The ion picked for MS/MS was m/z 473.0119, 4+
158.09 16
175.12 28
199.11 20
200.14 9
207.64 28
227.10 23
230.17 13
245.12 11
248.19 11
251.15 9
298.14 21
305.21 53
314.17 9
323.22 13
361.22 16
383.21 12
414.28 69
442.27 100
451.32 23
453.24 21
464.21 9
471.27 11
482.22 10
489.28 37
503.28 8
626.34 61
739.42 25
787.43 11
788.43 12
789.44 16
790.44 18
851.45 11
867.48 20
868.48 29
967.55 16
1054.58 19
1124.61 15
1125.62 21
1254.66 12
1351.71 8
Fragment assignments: y1 (175.12), y3 (361.22), y4 (489.28), y5 (626.34), y6 (739.42), y7 (867.48), y10 (1124.61), b1 (442.27), b4(2+) (383.21), y1-NH3 (158.09), y2-NH3 (245.12), y4-H2O (471.27), b6-H2O(2+) (453.24), a1 (414.28), internal-PE-CO (199.11), internal-PE (227.10), internal-IH (251.15), internal-PEA (298.14), internal-PPEAS (482.22), intact tag (305.21), y10 isotope (1125.62)
Possible peptides:
- [+304.2071]-HPPEASVQIHQVSR	99%
PTMs: a TMTpro tag on the N-terminus | Precursor error: -2.9 ppm | Matched intensity: 68% | Bond coverage: 8 of 13 | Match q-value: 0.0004 | Taxon: Homo sapiens | Precursor neutral mass: 1888.018 Da | Order not fixed by the main ion series: P2-E4, A5-V7, V12-S13

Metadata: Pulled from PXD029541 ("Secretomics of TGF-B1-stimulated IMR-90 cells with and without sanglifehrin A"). The biological material was derived from Homo sapiens. Sample conditions: strain: IMR-90; material: lung fibroblast culture supernatant (secretome); method: TMT multiplexed, Orbitrap Fusion Lumos; extract: tryptic peptides. The peptides result from digestion with trypsin.